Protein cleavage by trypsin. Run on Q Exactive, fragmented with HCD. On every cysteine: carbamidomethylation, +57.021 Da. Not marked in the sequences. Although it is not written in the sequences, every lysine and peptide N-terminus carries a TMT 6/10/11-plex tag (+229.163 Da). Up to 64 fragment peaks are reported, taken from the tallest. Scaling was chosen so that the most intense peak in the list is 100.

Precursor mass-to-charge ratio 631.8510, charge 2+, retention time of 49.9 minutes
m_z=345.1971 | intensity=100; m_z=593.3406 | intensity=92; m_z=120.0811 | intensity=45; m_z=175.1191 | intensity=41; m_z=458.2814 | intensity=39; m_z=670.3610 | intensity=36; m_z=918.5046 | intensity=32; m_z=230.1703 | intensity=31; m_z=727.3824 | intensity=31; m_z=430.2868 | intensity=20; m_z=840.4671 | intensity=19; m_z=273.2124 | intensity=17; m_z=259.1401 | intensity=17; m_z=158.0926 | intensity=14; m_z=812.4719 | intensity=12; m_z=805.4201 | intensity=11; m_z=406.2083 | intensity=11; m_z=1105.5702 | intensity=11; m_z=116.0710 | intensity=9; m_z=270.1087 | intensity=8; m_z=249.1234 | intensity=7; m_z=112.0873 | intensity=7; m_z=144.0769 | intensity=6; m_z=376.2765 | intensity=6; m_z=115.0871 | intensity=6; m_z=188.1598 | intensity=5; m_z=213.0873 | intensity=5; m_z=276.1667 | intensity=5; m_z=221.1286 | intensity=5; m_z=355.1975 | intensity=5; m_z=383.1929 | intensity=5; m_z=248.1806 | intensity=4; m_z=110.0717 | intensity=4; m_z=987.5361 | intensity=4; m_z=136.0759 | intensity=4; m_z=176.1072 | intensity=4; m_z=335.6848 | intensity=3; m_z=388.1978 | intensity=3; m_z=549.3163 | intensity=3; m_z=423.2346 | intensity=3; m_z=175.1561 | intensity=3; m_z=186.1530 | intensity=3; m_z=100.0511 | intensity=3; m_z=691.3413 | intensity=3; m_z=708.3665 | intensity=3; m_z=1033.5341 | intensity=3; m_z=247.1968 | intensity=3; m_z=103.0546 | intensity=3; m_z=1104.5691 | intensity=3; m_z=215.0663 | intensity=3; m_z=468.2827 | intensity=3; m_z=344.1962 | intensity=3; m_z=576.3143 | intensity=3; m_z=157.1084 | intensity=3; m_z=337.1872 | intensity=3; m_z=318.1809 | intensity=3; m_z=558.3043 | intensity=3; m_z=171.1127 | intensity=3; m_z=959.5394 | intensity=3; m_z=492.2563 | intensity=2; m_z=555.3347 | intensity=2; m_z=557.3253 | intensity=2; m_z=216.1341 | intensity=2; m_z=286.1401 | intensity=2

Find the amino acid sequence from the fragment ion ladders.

The precursor's neutral mass is 1261.687 Da, given m/z 631.8510 and charge 2+.

Start at 19.018 (water plus a proton) and follow the y series from the C-terminus:
y1 175.1191: +156.1013 = R
y2 276.1667: +101.0476 = T
y3 423.2346: +147.0679 = F
y5 593.3406: +170.1060 = a gap consistent with A + V, or G + L/I
y6 708.3665: +115.0259 = D
y7 805.4201: +97.0536 = P
y8 918.5046: +113.0845 = L/I
Subtracting the last y ion from MH+: 344.19 = D with the terminal +229.16

Reading the b ions from the N-terminus, with a proton (1.007) as the start:
b1 345.1971: +344.1898 = D with the terminal +229.16
b2 458.2814: +113.0843 = L/I
b3 555.3347: +97.0533 = P
b4 670.3610: +115.0263 = D
b5 727.3824: +57.0214 = G
b6 840.4671: +113.0847 = L/I
b7 987.5361: +147.0690 = F
Last b ion to MH+ minus water: 257.15 = a gap consistent with R + T

matched_peptide = DLPDGLFTR; calculated_mass = 1261.687 Da. The masses do not tell L from I, so that choice is not read from the ladders.

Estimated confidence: 0.99
Interpreted peaks: 175.1191 (y1 +R); 276.1667 (y2 +T); 423.2346 (y3 +F); 593.3406 (y5 +GL); 708.3665 (y6 +D); 805.4201 (y7 +P); 918.5046 (y8 +L); 345.1971 (b1 +D); 458.2814 (b2 +L); 555.3347 (b3 +P); 670.3610 (b4 +D); 727.3824 (b5 +G); 840.4671 (b6 +L); 987.5361 (b7 +F); 157.1084 (y1-H2O); 158.0926 (y1-NH3); 259.1401 (y2-NH3); 406.2083 (y3-NH3); 576.3143 (y5-NH3); 691.3413 (y6-NH3); 430.2868 (a2); 812.4719 (a6); 959.5394 (a7); 171.1127 (internal-GL); 213.0873 (internal-PD); 221.1286 (internal-FT-CO); 249.1234 (internal-FT); 270.1087 (internal-PDG); 286.1401 (internal-DGL); 318.1809 (internal-GLF); 383.1929 (internal-LPDG); 112.0873 (R-NH3 immonium); 120.0811 (F immonium); 230.1703 (tag ion)